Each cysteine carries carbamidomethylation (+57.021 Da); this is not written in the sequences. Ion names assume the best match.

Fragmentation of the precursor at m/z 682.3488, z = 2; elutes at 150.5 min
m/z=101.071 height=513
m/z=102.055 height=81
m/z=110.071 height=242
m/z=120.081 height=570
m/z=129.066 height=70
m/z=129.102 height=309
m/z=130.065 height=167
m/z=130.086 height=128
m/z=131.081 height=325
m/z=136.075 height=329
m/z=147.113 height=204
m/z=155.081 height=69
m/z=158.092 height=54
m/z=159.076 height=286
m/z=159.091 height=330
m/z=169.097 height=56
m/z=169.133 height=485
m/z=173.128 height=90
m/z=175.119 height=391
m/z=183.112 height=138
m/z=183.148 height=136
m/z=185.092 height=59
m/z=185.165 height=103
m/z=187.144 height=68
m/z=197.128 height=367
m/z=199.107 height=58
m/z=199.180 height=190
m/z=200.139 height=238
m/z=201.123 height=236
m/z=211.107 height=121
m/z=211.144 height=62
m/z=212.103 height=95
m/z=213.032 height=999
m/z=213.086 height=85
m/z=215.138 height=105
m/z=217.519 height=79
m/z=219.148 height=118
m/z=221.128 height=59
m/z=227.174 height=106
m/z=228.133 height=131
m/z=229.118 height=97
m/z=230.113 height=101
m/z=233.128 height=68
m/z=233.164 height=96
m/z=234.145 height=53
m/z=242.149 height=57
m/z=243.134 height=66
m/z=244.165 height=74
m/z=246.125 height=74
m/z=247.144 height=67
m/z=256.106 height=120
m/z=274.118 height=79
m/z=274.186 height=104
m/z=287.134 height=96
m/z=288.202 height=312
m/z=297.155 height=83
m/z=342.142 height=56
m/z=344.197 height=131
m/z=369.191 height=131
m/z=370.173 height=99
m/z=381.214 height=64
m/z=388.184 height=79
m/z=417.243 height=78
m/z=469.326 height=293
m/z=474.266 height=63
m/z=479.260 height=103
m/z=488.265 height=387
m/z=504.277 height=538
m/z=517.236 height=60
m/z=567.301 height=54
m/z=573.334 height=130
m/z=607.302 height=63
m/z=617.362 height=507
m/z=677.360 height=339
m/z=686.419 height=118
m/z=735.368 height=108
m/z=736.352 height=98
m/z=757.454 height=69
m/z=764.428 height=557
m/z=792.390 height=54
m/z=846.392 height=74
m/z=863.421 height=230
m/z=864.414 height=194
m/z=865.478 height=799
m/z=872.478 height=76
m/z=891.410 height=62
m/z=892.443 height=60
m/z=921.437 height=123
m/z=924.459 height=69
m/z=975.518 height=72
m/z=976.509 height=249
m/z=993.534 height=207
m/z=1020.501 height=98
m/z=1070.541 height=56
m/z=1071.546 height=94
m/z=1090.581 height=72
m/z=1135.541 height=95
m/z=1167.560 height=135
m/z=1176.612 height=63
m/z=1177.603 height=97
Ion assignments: imm(Q) 101.071, imm(E) 102.055, imm(F) 120.081, y1-H2O 129.102, y1-NH3 130.086, y1 147.113, a2 169.133, b2 197.128, y2 234.145, b3 344.197, y3 381.214, y7-NH3²⁺ 388.184, y6 677.360, y7 792.390, y8 921.437, y9 1020.501, y10 1167.560
Best hit: PVFVEDPAQFSK
Certainty: confident
Mods: none | Molecular formula: C64H94N14O19 | Theoretical neutral mass: 1362.6820 Da | Precursor mass error: +0.8 ppm | Protein match: LEM domain-containing protein 1 isoform X1 (lemd1, A0A8M9PKP3) | Residues: 2-13 | Taxon: Danio rerio | Stretches of unproven order: P1-V2, P7-Q9

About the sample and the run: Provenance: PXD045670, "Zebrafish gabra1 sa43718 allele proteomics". The sample was obtained from Danio rerio. TCA precipitation, PreOmics iST tryptic digestion, C18 nanoLC (180 min gradient), Q Exactive Plus DDA top10 positive mode, label-free spectral counts. Sample details: material: whole brain homogenate. Proteins were cut into peptides with trypsin.